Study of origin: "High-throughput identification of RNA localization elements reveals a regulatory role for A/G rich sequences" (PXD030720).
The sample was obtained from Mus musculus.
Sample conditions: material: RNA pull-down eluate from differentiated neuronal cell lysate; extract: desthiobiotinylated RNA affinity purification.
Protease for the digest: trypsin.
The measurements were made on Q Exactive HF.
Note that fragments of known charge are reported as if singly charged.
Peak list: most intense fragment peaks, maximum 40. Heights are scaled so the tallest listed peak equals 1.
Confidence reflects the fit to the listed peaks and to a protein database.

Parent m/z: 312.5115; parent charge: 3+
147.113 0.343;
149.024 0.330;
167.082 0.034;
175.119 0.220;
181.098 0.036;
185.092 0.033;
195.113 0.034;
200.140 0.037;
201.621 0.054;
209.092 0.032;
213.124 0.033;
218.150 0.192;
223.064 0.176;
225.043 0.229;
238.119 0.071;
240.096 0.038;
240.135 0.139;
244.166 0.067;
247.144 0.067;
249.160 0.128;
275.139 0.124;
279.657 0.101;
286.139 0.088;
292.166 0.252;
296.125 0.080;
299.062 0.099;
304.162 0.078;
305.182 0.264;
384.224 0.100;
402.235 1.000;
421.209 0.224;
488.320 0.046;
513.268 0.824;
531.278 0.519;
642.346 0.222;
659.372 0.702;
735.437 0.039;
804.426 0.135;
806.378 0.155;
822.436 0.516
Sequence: LYKEPSAK, probability 0.99
PTMs: none
Elemental formula: C43H70N10O13
Precursor error: +0.3 ppm
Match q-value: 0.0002
Residues whose order the peaks leave open: none
Annotated peaks:
- 147.113: y1
- 218.150: y2
- 305.182: y3
- 402.235: y4
- 201.621: y4²⁺
- 531.278: y5
- 659.372: y6
- 822.436: y7
- 200.140: y2-H2O
- 384.224: y4-H2O
- 513.268: y5-H2O
- 642.346: y6-NH3
- 804.426: y7-H2O
- 249.160: a2
- 167.082: internal PS-H2O
- 185.092: internal PS
- 292.166: internal YK
- 421.209: internal YKE